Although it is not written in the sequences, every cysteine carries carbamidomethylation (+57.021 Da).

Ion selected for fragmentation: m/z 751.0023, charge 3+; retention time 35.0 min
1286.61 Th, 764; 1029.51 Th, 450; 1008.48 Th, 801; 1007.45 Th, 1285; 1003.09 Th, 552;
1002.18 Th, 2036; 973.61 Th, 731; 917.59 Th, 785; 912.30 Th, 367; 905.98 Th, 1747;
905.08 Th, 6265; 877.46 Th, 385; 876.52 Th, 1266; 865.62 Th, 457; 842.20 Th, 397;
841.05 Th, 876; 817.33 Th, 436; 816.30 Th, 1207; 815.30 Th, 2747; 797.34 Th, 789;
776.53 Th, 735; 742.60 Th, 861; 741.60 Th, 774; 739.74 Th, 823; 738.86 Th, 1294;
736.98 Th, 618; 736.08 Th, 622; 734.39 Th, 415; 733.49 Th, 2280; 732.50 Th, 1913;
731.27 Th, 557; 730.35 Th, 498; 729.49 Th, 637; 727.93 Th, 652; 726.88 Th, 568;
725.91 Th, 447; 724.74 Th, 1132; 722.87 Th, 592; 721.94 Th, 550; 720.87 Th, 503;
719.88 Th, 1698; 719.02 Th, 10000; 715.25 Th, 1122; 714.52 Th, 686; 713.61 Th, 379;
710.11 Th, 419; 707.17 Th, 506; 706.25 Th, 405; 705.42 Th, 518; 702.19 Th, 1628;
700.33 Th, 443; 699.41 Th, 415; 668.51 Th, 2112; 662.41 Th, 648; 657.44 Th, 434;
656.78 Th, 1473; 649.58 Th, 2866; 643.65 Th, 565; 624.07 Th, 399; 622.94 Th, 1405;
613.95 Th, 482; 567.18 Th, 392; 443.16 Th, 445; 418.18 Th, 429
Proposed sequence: FTGHGAEDSRADQFANEWGR
Reliability: 99%
Precursor mass error: +0.5 ppm; Bond coverage: 11 of 19; Species: Mus musculus; Neutral mass: 2249.985 Da; Order taken from the database: S9-D12, Q13-F14, A15-E17, W18-R20
What each peak is:
418.18,y3
443.16,b4
622.94,b12^2+
649.58,y17^3+
700.33,b7
702.19,y19^3+
715.25,y6-NH3
719.02,y12^2+
732.50,y6
776.53,y13^2+
797.34,b8-H2O
815.30,b8
816.30,b8 isotope
841.05,y14^2+
876.52,y15^2+
905.08,y16^2+
917.59,b17^2+
973.61,y17^2+
1002.18,y18^2+
1007.45,y8
1008.48,y8 isotope

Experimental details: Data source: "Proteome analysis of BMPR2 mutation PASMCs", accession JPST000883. Sample: Mus musculus. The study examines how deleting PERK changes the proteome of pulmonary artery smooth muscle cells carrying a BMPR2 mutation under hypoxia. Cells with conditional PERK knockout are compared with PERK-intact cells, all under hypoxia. The sample: material: pulmonary artery smooth muscle cells; treatment: hypoxia. The peptides come from proteins digested with trypsin. Measurements were performed with Orbitrap Fusion ETD as the instrument. Fragment masses are of low resolution, good to about 0.5 m/z.